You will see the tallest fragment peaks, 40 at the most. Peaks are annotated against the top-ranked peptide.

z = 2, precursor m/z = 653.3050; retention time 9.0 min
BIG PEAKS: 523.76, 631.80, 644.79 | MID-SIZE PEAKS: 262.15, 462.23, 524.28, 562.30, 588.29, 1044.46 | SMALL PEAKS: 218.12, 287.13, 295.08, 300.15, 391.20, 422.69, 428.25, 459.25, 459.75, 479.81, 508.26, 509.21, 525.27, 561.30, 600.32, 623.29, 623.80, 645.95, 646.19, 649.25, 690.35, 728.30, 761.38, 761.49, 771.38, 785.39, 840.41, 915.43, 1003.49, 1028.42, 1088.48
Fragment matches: 262.15 y2 +SR, 391.20 y3 +E, 462.23 y4 +A, 561.30 y5 +V, 690.35 y6 +E, 761.38 y7 +A, 459.25 y8^2+ +R, 523.76 y9^2+ +E, 588.29 y10^2+ +E, 422.69 b7^2+, 915.43 b8 +A, 1044.46 b9 +E, 728.30 b6-NH3, 644.79 precursor-NH3^2+, 300.15 internal-AEV, 459.75 y8^2+ M+1
Candidate peptides:
- [+43.0058]-SEERAEVAESR (confidence 80%)
Measured neutral mass: 1304.595 Da

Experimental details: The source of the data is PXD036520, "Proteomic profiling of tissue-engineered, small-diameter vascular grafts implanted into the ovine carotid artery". Origin (species): Ovis aries. Proteins were subjected to digestion with trypsin. Mass spectrometer used: timsTOF Pro.